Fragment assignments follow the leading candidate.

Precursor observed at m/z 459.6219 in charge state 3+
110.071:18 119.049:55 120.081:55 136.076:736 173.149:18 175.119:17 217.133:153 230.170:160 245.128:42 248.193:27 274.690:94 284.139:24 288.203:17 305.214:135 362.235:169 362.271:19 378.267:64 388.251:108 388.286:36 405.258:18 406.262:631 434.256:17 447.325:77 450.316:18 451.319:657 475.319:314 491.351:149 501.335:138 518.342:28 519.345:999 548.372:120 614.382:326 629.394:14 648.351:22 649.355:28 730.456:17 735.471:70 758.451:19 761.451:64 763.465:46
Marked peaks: 451.319 [y(1)], 548.372 [y(2)], 274.690 [y(2)++], 362.235 [b(1)], 475.319 [b(2)], 758.451 [b(4)], 447.325 [a(2)], 730.456 [a(4)], 305.214 [tag ion]
Potential peptides:
1) (+304.21)-GLPWAPK(+304.21) (0.98)
Modifications: a TMTpro tag on the N-terminus and a TMTpro tag on K7 | Molecular formula: C54[13C]14H107N11[15N]4O14 | Theoretical neutral mass: 1375.8473 Da | Mass error: -2.5 ppm | Share of listed intensity explained: 28% | Bond coverage: 5 of 6 | Neutral mass: 1375.844 Da

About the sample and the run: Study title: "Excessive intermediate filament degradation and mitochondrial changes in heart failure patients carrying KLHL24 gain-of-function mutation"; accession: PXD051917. Species sampled: Homo sapiens. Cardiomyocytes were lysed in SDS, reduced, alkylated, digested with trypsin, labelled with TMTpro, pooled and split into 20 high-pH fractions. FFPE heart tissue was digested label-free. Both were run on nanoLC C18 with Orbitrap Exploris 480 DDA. The digest was prepared with trypsin. Acquired on Orbitrap Exploris 480 with HCD.